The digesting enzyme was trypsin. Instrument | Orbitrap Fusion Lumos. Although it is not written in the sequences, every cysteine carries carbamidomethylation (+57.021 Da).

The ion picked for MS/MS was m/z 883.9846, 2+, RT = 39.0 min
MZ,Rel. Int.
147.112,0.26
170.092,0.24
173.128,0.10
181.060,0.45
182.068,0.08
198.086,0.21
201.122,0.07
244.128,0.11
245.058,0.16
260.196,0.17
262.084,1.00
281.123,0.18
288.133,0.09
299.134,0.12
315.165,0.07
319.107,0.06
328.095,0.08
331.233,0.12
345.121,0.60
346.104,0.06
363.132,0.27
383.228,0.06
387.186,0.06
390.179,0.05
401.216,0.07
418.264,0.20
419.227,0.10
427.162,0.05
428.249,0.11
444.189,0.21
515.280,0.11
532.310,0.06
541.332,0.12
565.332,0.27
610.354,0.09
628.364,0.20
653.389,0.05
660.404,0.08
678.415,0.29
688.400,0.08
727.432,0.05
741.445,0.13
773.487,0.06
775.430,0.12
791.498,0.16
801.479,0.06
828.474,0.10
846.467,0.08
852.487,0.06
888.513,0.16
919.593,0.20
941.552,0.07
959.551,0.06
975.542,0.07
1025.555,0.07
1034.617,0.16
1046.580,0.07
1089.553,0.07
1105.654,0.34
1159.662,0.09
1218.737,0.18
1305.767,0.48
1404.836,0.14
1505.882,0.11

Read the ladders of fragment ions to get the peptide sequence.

The neutral mass is 1765.955 Da for the 2+ precursor at m/z 883.9846.

y series, read from the C-terminus, beginning at water plus a proton (19.018):
y1 147.112: +128.094 = K
y2 260.196: +113.084 = L/I
y3 331.233: +71.037 = A
y4 418.264: +87.031 = S
y5 565.332: +147.068 = F
y6 678.415: +113.083 = L/I
y7 791.498: +113.083 = L/I
y8 919.593: +128.095 = K
y9 1034.617: +115.024 = D
y10 1105.654: +71.037 = A
y11 1218.737: +113.083 = L/I
y12 1305.767: +87.030 = S
y13 1404.836: +99.069 = V
y14 1505.882: +101.046 = T
From the last y ion to the intact peptide (MH+): 261.08 = possibly C(+57.02) + T, or M(+15.99) + N (order not shown)

Reading from the N-terminal end, the b series starts at a proton (1.007):
b2 262.084: +261.077 = possibly C(+57.02) + T, or M(+15.99) + N (order not shown)
b3 363.132: +101.048 = T
b 1089.553: +726.421 = a gap (residues unknown)

So far the sequence reads <gap 261.077>TVSLADKLLFSALK, with masses in place of the unread parts. Mass does not tell L from I, so L stands for either.

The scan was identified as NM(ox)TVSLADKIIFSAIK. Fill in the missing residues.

NM(ox) accounts for the 261.077 gap (calc. 261.078).
Its calculated mass is 1765.965 Da, and the precursor gives 1765.955.

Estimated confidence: near certain
Fragment matches: 262.084 is b2; 345.121 is b3-H2O; 1305.767 is y12; 1105.654 is y10; 678.415 is y6; 565.332 is y5; 363.132 is b3; 147.112 is y1; 444.189 is b4-H2O; 198.086 is b2-CH4SO; 418.264 is y4; 919.593 is y8; 1218.737 is y11; 260.196 is y2; 245.058 is b2-NH3; 1034.617 is y9; 791.498 is y7; 1404.836 is y13; 331.233 is y3; 299.134 is b3-CH4SO; 428.249 is int. LADK; 1505.882 is y14; 244.128 is int. DK; 419.227 is int. IFSA; 173.128 is int. TV-CO; 660.404 is y6-H2O; 201.122 is int. TV; 315.165 is int. ADK; 1089.553 is b10; 1025.555 is b10-CH4SO; 387.186 is int. SLAD; 346.104 is b3-NH3; 773.487 is y7-H2O; 653.389 is y12^2+